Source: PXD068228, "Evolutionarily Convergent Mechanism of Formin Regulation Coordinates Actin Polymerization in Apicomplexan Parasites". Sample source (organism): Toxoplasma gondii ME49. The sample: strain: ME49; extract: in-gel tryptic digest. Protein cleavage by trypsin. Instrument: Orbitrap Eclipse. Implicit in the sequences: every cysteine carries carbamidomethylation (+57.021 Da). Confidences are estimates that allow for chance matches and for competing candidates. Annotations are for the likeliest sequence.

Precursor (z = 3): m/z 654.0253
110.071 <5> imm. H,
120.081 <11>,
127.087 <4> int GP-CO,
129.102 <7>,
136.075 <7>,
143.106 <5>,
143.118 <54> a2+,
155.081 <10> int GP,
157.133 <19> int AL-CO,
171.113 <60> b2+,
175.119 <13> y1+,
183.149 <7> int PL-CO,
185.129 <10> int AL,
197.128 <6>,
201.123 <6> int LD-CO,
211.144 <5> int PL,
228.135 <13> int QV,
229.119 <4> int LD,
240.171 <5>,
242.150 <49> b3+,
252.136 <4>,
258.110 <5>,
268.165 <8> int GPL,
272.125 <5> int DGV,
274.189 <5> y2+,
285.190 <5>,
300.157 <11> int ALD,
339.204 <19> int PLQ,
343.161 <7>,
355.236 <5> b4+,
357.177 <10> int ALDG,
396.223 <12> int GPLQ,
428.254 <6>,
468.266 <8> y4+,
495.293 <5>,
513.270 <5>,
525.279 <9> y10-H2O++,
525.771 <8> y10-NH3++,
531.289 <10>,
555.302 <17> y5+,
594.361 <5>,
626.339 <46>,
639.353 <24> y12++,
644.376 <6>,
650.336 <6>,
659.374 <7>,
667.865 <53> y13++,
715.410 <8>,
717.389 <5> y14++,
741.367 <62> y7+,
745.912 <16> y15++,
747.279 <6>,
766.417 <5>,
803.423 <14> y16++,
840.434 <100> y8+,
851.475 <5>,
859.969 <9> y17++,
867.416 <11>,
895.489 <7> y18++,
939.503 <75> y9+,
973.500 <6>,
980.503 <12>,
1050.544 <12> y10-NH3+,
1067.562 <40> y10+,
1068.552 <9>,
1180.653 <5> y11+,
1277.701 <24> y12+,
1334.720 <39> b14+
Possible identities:
1. AVALDGVGPLQVVDASGHVR, probability 0.99
PTMs: none
Elemental formula: C85H142N26O27
Calculated mass: 1959.0538 Da
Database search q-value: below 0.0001
Protein match: methionine--tRNA ligase (TGME49_289300, S8G878)
Position in protein: 936-955
Observed mass: 1959.054 Da
Order taken from the database: A1-V2, G17-H18